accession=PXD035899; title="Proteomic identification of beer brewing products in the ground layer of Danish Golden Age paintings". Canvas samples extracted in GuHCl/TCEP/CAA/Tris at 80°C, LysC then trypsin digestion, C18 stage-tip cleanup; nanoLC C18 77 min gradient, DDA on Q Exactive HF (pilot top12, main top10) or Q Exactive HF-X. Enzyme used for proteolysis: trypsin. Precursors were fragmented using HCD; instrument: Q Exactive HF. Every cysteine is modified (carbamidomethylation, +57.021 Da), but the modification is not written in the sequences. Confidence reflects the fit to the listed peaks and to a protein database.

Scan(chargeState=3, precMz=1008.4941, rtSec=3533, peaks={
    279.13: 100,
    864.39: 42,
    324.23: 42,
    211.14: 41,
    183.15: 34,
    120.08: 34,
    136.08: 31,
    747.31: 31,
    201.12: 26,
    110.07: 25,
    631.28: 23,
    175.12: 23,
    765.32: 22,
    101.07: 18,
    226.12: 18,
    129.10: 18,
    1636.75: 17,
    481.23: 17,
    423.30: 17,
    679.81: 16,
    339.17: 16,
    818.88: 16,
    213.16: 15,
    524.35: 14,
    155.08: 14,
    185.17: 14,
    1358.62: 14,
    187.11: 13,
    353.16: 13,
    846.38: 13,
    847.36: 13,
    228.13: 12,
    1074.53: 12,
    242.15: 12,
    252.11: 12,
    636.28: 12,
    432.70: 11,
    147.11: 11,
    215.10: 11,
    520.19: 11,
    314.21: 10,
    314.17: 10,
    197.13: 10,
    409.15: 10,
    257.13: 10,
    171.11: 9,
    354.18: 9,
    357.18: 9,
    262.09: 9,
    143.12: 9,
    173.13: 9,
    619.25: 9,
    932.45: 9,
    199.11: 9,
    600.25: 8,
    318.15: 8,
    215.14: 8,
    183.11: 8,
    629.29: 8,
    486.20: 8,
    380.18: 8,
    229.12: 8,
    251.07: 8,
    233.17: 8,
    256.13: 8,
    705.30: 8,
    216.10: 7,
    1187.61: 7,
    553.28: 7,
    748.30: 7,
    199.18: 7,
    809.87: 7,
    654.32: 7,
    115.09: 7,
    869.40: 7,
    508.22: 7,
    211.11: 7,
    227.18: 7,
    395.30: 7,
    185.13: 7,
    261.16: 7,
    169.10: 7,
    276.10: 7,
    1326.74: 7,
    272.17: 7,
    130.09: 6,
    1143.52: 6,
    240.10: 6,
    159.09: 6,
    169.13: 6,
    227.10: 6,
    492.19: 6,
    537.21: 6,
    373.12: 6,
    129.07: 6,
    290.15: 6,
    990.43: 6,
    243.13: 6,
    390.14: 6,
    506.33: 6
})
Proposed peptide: EVQM[Oxidation]NFVPILVTPGYCNLTTVHNTPY
Confidence in the match: 0.90
Other candidates: none
Precursor mass error: +1.2 ppm; Intensity explained: 52%; Neutral mass: 3022.460 Da; Peptide ends: one end was not made by the enzyme
Annotation: {"y2": 279.13, "y3": 380.18, "y5": 631.28, "y8": 932.45, "y14": 1636.75, "y14^2": 818.88, "y15^2": 869.40, "b2": 229.12, "b3": 357.18, "b6": 765.32, "b7": 864.39, "b9": 1074.53, "b10": 1187.61, "y14-H2O^2": 809.87, "b2-H2O": 211.11, "b3-H2O": 339.17, "b4-H2O": 486.20, "b5-H2O": 600.25, "b6-H2O": 747.31, "b6-NH3": 748.30, "b7-H2O": 846.38, "b7-NH3": 847.36, "a2": 201.12, "internal TPG": 256.13, "internal LVT": 314.21, "internal PGY": 318.15, "internal PIL": 324.23, "internal HNT": 353.16, "internal QM[Oxidation]N": 390.14, "internal M[Oxidation]NF": 409.15, "internal VPIL": 423.30, "internal M[Oxidation]NFV": 508.22, "internal PILVT": 524.35, "internal QM[Oxidation]NF": 537.21, "internal PGYCNL": 705.30, "imm Q": 101.07, "imm H": 110.07, "imm F": 120.08, "imm Y": 136.08}